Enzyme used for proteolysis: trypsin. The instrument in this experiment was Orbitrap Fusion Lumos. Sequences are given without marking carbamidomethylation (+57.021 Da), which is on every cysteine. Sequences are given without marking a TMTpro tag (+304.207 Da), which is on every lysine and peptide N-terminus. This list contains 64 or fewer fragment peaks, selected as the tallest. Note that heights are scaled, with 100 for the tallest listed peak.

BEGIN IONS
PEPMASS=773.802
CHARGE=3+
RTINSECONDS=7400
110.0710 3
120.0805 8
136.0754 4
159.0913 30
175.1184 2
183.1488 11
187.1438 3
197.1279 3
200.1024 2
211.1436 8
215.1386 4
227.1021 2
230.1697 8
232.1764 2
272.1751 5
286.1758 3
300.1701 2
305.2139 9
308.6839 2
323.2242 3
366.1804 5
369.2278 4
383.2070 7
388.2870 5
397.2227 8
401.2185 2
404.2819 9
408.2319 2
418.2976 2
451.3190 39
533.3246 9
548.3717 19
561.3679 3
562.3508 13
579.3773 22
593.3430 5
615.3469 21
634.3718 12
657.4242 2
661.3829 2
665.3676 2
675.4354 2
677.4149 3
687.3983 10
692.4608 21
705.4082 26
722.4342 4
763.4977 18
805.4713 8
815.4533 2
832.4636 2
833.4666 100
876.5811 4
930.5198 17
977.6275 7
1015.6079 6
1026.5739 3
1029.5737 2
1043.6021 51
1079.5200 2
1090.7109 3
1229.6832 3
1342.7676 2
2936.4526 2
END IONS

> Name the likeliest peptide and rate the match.
VETAQPLWITLALQK (confidence 0.99)

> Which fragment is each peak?
451.3190: y1
579.3773: y2
692.4608: y3
763.4977: y4
876.5811: y5
977.6275: y6
1090.7109: y7
404.2819: b1
533.3246: b2
634.3718: b3
705.4082: b4
833.4666: b5
930.5198: b6
1043.6021: b7
1229.6832: b8
1342.7676: b9
561.3679: y2-H2O
562.3508: y2-NH3
675.4354: y3-NH3
687.3983: b4-H2O
815.4533: b5-H2O
1026.5739: b7-NH3
677.4149: a4
805.4713: a5
1015.6079: a7
183.1488: int PL-CO
187.1438: int IT-CO
197.1279: int IT-H2O
200.1024: int AQ
211.1436: int PL
215.1386: int IT
272.1751: int LW-CO
286.1758: int TLA
300.1701: int LW
383.2070: int WIT-H2O
397.2227: int PLW
401.2185: int WIT
159.0913: W immonium
305.2139: cleaved tag

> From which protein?
Capping protein-inhibiting regulator of actin dynamics (Cracd, Q5PR69), residues 1140 to 1154.

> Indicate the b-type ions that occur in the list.
b1, b2, b3, b4, b5, b6, b7, b8 and b9.

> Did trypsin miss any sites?
None were missed.